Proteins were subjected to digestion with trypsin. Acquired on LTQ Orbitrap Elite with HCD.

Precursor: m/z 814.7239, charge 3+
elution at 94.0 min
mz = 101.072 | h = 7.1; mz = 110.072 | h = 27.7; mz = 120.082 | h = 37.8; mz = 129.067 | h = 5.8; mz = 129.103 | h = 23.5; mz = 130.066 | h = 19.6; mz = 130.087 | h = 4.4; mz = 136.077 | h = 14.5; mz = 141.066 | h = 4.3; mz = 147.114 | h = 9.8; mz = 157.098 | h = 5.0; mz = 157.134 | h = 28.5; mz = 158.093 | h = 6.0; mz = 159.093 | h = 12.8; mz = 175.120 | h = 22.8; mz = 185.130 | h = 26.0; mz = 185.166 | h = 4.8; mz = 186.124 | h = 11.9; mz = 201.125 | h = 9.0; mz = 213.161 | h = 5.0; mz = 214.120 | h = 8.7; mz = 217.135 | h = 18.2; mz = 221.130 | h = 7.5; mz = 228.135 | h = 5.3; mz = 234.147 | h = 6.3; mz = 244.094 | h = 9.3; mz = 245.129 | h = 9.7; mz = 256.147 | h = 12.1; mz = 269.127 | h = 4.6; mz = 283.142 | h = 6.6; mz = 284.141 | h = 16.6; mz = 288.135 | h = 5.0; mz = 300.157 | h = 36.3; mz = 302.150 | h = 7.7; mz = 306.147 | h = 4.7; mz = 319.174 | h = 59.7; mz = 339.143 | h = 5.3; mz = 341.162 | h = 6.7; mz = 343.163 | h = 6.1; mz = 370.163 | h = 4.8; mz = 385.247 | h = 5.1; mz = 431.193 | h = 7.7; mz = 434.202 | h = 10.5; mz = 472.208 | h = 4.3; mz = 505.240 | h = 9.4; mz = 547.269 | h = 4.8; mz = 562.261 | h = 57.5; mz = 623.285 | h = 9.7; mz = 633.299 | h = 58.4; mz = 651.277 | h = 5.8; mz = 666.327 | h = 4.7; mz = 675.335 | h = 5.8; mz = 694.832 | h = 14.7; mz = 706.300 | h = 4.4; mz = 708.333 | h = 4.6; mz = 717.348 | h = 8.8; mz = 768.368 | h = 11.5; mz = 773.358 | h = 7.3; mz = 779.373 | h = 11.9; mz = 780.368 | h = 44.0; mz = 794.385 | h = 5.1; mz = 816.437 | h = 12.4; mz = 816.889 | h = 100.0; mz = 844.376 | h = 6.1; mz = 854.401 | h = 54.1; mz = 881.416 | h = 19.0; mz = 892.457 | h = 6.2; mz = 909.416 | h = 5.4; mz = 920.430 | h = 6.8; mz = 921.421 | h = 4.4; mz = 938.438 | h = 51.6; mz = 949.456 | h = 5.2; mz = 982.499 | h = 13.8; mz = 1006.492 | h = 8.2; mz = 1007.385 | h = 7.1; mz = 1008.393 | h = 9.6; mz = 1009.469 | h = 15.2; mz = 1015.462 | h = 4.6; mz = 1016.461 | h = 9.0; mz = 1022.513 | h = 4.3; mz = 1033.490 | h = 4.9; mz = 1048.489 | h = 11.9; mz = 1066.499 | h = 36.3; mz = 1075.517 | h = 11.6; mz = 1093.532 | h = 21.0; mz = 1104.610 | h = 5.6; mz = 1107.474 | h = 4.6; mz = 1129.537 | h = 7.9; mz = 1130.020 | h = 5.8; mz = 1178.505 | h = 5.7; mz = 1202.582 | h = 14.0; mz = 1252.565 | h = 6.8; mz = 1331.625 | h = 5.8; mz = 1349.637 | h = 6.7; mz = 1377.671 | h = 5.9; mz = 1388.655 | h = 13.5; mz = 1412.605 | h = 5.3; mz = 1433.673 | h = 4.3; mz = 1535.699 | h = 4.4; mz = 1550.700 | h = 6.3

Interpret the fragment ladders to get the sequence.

The precursor at m/z 814.7239 with charge 3+ has a neutral mass of 2441.150 Da.

y series read C-terminus first; origin at water plus a proton (19.018):
y1 175.120: +156.102 = R
y3 319.174: +144.054 = a gap that may be G + S (this step gives no order)
y4 434.202: +115.028 = D
y5 505.240: +71.038 = A
y6 562.261: +57.021 = G
y7 633.299: +71.038 = A
y8 780.368: +147.069 = F
y9 881.416: +101.048 = T
y10 938.438: +57.022 = G
y11 1009.469: +71.031 = A
y12 1066.499: +57.030 = G
y13 1252.565: +186.066 = W
y14 1349.637: +97.072 = P
y? 1550.700: +201.063 = a gap that may be N + S (this step gives no order)
From the final y ion to the whole peptide (MH+): 891.46 = an unassigned stretch

b ladder, read from the N-terminal end, beginning with a proton (1.007):
b2 185.130: +184.123 = a gap that may be A + L/I (this step gives no order)
b3 300.157: +115.027 = D
b? 892.457: +592.300 = an unassigned stretch
b? 1006.492: +114.035 = tentatively N, or G + G
b? 1093.532: +87.040 = S

Putting the steps together: [184.123]D[592.300][114.035]SPWGAGTFAGAD[144.054]R. This is not a full sequence.

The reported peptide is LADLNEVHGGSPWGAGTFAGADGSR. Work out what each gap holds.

- LA: calculated 184.121, observed 184.123
- LNEVH: calculated 592.297, observed 592.300
- GG: calculated 114.043, observed 114.035
- GS: calculated 144.053, observed 144.054
Its calculated mass is 2441.136 Da, and the precursor gives 2441.150.

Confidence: 0.99
Ion assignments: {"y1+": 175.12, "y3+": 319.17, "y4+": 434.20, "y5+": 505.24, "y6+": 562.26, "y7+": 633.30, "y8+": 780.37, "y9+": 881.42, "y10+": 938.44, "y11+": 1009.47, "y12+": 1066.50, "y13+": 1252.57, "y14+": 1349.64, "y17+": 1550.70, "y21++": 1015.46, "b2+": 185.13, "b3+": 300.16, "b8+": 892.46, "b10+": 1006.49, "b11+": 1093.53, "b11++": 547.27, "b14++": 717.35, "y1-NH3+": 158.09, "y2-NH3+": 245.13, "y3-NH3+": 302.15, "y10-H2O+": 920.43, "y10-NH3+": 921.42, "y12-H2O+": 1048.49, "y14-H2O+": 1331.63, "b11-H2O+": 1075.52, "a2+": 157.13, "GA-CO internal": 101.07, "GA internal": 129.07, "LN internal": 228.14, "NE internal": 244.09, "PW-CO internal": 256.15, "PW internal": 284.14, "GTF-H2O internal": 288.14, "GTF internal": 306.15, "HGGS internal": 339.14, "PWG internal": 341.16, "DLN internal": 343.16, "DLNE internal": 472.21, "imm(H)": 110.07, "imm(F)": 120.08, "imm(W)": 159.09}